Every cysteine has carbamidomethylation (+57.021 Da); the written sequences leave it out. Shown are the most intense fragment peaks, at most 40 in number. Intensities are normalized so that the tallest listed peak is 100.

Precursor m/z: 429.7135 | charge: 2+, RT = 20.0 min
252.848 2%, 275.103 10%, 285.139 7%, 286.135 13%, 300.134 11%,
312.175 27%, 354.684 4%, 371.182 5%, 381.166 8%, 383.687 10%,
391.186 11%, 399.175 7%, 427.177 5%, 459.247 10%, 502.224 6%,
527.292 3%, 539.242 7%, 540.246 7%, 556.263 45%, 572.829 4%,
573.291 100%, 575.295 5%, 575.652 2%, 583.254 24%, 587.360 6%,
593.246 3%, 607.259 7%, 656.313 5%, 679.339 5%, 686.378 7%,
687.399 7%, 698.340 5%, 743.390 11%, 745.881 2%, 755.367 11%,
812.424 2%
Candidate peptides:
#1 DGLNFHR, near certain
Formula: C37H55N13O11; Calculated monoisotopic mass: 857.4144 Da; Precursor mass error: -2.3 ppm; Share of listed intensity explained: 55%; Species: Flavobacterium johnsoniae; Measured neutral mass: 857.412 Da; Specificity: one end was not made by the enzyme
Identified fragments: 286.14 is b3; 312.18 is y2; 399.18 is int NFH; 459.25 is y3; 556.26 is y4-NH3; 573.29 is y4; 686.38 is y5; 743.39 is y6

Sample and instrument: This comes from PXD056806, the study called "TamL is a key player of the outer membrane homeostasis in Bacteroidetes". This sample is of Flavobacterium johnsoniae origin. Sample details: medium: CYE medium. The proteins were cleaved with trypsin. Source instrument: timsTOF Pro.